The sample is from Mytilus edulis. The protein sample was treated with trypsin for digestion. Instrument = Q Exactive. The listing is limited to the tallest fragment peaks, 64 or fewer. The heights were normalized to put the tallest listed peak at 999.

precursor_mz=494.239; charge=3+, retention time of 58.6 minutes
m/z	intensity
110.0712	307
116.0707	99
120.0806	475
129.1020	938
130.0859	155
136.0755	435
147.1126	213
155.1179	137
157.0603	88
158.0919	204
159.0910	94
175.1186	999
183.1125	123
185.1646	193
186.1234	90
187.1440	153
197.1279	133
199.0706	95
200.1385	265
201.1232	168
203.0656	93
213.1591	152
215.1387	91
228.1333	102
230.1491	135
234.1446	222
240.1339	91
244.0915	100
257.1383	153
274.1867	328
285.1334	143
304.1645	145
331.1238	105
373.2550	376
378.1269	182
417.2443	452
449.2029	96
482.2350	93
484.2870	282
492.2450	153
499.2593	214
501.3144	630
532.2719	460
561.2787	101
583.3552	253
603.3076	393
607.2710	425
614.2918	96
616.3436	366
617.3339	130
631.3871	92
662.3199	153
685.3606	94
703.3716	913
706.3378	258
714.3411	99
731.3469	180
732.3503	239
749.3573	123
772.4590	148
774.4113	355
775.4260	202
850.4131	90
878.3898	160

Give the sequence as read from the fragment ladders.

Precursor neutral mass is 1479.695 Da (m/z 494.239, charge state 3+).

y ions, from the C-terminus, starting at water plus a proton (19.018):
y1 175.1186: +156.1008 = R
y2 304.1645: +129.0459 = E
y3 417.2443: +113.0798 = L/I
y4 532.2719: +115.0276 = D
y5 603.3076: +71.0357 = A
y6 732.3503: +129.0427 = E
End of the y ladder to MH+: 748.35 = an unresolved gap

b series, read from the N-terminus, beginning at a proton (1.007):
b2 228.1333: +227.1260 = a gap that fits A + R, or L/I + N, or Q + V (order open)
b4 499.2593: +271.1260 = a gap that fits D + R (order open)
b5 662.3199: +163.0606 = Y
b6 749.3573: +87.0374 = S
b7 878.3898: +129.0325 = E

Result: [227.1260][271.1260]YSEADLER, incomplete where a mass is shown. Each L may be isoleucine.

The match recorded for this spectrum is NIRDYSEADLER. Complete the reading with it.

227.1260 Da is NI, whose residues add up to 227.127.
271.1260 Da is RD, whose residues add up to 271.128.
Calculated mass 1479.695 Da; observed 1479.695 Da.

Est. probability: 0.99
Identified fragments:
175.1186 y1
532.2719 y4
417.2443 y3
136.0755 Y immonium
603.3076 y5
200.1385 a2
732.3503 y6
499.2593 b4
158.0919 y1-NH3
731.3469 b6-H2O
878.3898 b7
662.3199 b5
304.1645 y2
749.3573 b6
228.1333 b2
714.3411 y6-H2O
482.2350 b4-NH3